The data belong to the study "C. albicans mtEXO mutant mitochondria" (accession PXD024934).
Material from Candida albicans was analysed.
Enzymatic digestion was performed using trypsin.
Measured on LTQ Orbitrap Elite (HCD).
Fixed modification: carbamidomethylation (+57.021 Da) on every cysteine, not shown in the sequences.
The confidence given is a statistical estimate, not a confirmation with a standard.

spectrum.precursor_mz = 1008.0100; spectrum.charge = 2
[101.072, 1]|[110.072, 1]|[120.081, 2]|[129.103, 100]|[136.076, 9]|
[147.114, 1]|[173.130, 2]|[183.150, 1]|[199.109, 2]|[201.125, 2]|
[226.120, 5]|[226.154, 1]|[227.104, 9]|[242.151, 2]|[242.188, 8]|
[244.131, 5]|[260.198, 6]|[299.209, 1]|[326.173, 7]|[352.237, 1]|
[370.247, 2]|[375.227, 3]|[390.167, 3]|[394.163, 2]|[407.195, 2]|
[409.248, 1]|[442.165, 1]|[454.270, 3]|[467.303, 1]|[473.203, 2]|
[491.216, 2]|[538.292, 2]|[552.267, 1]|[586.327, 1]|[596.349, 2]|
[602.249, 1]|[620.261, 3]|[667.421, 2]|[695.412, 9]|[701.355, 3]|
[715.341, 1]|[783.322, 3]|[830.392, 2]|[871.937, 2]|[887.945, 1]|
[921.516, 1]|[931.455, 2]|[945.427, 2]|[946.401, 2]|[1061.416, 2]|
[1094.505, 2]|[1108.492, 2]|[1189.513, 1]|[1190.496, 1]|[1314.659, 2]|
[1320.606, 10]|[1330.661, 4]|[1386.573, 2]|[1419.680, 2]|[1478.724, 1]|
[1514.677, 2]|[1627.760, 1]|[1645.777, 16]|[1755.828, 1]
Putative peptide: AGLKPEVPEYTEYYDKL
Match probability: 0.99
Also possible: none
PTMs: none; Chemical formula: C94H139N19O30; Calculated mass: 2013.9935 Da; Share of listed intensity explained: 42%; Measured neutral mass: 2014.005 Da
Peak assignments: y2 (260.198), y3 (375.227), y4 (538.292), y5 (701.355), y6 (830.392), y7 (931.455), y8 (1094.505), y10 (1320.606), y11 (1419.680), y13 (1645.777), b3 (242.151), b4 (370.247), b5 (467.303), b6 (596.349), b7 (695.412), b9 (921.516), b12 (1314.659), b15 (1755.828), y2-18 (242.188), y13-18 (1627.760), b4-18 (352.237), a2 (101.072), a7 (667.421), internal-GLK (299.209), internal-PEV (326.173), internal-PEY (390.167), internal-EYT (394.163), internal-YDK (407.195), internal-YYD (442.165), internal-KPEV (454.270), internal-PEYT (491.216), internal-PEVPE (552.267), internal-PEYTE (620.261), internal-PEYTEY (783.322), imm. Y (136.076)